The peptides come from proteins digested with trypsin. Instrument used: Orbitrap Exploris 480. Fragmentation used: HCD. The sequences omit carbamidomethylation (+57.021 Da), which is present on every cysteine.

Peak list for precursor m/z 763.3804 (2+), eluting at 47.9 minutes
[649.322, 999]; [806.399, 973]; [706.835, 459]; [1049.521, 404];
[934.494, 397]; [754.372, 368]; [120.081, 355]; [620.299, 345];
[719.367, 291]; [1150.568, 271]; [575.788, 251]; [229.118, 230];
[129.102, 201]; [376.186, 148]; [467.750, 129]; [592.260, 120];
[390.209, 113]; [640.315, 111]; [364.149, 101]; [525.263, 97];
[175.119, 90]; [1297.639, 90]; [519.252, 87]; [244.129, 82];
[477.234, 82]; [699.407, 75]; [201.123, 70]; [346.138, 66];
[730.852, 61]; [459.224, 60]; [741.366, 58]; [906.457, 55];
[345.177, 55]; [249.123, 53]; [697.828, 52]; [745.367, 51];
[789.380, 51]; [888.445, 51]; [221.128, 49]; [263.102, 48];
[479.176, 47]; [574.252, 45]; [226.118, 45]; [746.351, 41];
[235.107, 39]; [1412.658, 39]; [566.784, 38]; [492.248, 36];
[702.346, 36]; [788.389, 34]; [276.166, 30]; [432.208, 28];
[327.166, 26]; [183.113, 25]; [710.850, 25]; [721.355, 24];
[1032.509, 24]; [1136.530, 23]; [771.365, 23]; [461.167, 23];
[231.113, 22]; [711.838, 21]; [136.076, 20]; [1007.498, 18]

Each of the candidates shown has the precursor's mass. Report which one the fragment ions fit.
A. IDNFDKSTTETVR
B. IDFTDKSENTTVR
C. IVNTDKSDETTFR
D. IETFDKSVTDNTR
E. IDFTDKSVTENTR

Which one? E, IDFTDKSVTENTR. Matching the b and y ions to the spectrum gives 6 for A, 17 for B, 4 for C, 6 for D and 23 for E.

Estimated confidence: 99%
Ion assignments: 120.081 [imm. F]; 175.119 [y1]; 201.123 [a2]; 221.128 [FT-CO internal]; 229.118 [b2]; 231.113 [FT-H2O internal]; 235.107 [DF-CO internal]; 244.129 [DK internal]; 249.123 [FT internal]; 263.102 [DF internal]; 276.166 [y2]; 327.166 [TDK-H2O internal]; 345.177 [TDK internal]; 346.138 [DFT-H2O internal]; 364.149 [DFT internal]; 376.186 [b3]; 390.209 [y3]; 432.208 [TDKS internal]; 459.224 [b4-H2O]; 467.750 [y8++]; 477.234 [b4]; 479.176 [DFTD internal]; 492.248 [FTDK internal]; 519.252 [y4]; 525.263 [y9++]; 566.784 [y10-H2O++]; 574.252 [b5-H2O]; 575.788 [y10++]; 592.260 [b5]; 620.299 [y5]; 640.315 [y11-H2O++]; 649.322 [y11++]; 697.828 [y12-H2O++]; 702.346 [b6-H2O]; 706.835 [y12++]; 719.367 [y6]; 754.372 [prec-H2O++]; 788.389 [y7-H2O]; 789.380 [b7-H2O]; 806.399 [y7]; 888.445 [b8-H2O]; 906.457 [b8]; 934.494 [y8]; 1007.498 [b9]; 1049.521 [y9]; 1150.568 [y10]; 1297.639 [y11]; 1412.658 [y12]